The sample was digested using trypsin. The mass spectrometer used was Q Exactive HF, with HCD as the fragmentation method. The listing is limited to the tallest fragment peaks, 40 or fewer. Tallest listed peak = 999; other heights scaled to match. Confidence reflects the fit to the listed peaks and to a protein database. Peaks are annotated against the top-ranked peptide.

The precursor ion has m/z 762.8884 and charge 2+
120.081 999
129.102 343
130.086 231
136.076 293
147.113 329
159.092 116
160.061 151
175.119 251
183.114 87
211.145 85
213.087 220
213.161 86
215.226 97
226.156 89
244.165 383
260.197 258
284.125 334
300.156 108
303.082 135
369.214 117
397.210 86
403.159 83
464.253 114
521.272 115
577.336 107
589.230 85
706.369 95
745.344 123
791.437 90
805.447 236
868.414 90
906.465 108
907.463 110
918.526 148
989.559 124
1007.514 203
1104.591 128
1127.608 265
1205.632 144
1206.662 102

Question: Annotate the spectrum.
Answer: 120.08 is imm F, 129.10 is y1-H2O, 130.09 is y1-NH3, 136.08 is imm Y, 147.11 is y1, 213.16 is internal IV, 226.16 is y2-H2O, 244.17 is y2, 300.16 is internal DAI, 403.16 is b4-H2O, 464.25 is y4, 577.34 is y5, 589.23 is b6-H2O, 706.37 is y6, 805.45 is y7, 918.53 is y8, 989.56 is y9, 1104.59 is y10, 1205.63 is y11

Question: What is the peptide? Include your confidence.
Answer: DGFTDAIVELGYPK
Estimated probability: 90%
Also possible: none found